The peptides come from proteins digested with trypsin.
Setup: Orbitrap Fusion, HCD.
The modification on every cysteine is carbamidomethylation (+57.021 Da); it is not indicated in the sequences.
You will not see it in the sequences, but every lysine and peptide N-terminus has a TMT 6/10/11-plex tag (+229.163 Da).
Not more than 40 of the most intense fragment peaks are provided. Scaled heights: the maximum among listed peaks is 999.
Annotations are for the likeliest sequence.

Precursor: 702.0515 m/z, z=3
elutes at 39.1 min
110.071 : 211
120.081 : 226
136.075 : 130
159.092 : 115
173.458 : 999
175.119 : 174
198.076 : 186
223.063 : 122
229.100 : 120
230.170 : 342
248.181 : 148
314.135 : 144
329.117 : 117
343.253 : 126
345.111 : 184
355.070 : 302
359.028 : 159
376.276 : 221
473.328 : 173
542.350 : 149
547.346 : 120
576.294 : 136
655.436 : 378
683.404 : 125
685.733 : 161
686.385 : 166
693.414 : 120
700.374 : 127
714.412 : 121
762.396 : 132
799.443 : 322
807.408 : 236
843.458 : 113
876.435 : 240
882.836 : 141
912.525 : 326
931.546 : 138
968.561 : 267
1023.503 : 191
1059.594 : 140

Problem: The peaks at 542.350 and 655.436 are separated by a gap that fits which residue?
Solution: A difference of 113.086 is observed; it matches leucine or isoleucine (L/I), residue mass 113.084.

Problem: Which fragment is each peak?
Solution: 175.119 (y1), 576.294 (y5), 762.396 (y7), 876.435 (y8), 1023.503 (y9), 542.350 (b3), 655.436 (b4), 968.561 (b7), 314.135 (internal-PTD), 120.081 (imm F), 230.170 (whole tag)

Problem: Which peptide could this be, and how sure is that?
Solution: VVNLPTDLFNSVMNVGR, probability 99%

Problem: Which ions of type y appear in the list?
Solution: y1, y5, y7, y8 and y9.